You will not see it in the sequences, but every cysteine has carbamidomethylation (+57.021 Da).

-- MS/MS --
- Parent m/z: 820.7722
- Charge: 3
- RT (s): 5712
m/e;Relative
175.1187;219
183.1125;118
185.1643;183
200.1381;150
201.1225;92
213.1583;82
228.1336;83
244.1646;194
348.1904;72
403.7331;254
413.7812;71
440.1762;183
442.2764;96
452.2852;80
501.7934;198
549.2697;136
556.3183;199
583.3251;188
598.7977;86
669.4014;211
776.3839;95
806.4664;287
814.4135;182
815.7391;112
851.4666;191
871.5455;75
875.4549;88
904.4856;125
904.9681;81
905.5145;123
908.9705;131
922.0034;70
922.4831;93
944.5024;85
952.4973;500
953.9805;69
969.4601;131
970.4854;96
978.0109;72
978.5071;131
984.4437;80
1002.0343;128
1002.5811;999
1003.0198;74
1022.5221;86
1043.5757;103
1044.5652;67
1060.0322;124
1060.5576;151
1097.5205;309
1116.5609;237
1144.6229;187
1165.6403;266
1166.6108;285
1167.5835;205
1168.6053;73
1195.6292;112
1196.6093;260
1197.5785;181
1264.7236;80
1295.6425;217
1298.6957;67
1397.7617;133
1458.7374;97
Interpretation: IVEEFHDVQVVYPVHLNPAVR
Confidence in the match: firm
Elemental formula: C114H174N30O31; Monoisotopic mass: 2459.2961 Da; Error: -0.6 ppm; Matched intensity: 48%; From protein: UDP-N-acetylglucosamine 2-epimerase (non-hydrolyzing) (BATR1942_15730, A0ABM5M1R5); Position in protein: 226-246; Species: Bacillus atrophaeus; Neutral mass: 2459.295 Da; Residues the ladder does not order: I1-V2, E3-F5, H6-V8, P18-V20
Peak assignments: y9 1002.5811; b9 1097.5205; y7 806.4664; y10 1165.6403; b10 1196.6093; y7 2+ 403.7331; y1 175.1187; b11 1295.6425; y6 669.4014; y5 556.3183; y9 2+ 501.7934; y10 2+ 583.3251; a2 185.1643; int. VQ-CO 200.1381; b9 2+ 549.2697; b8 969.4601; y8 905.5145; b12 1458.7374; y4 442.2764; b10 2+ 598.7977; int. VQ 228.1336; b2 213.1583; y11 1264.7236; y16 2+ 922.0034

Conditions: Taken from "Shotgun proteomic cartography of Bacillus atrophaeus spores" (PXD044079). The biological source of the sample is Bacillus atrophaeus ATCC 9372. The sample: strain: ATCC 9372; material: spores; extract: SDS-PAGE single band, trypsin digest. Digestion was done with trypsin. The experiment used Q Exactive HF as its mass spectrometer.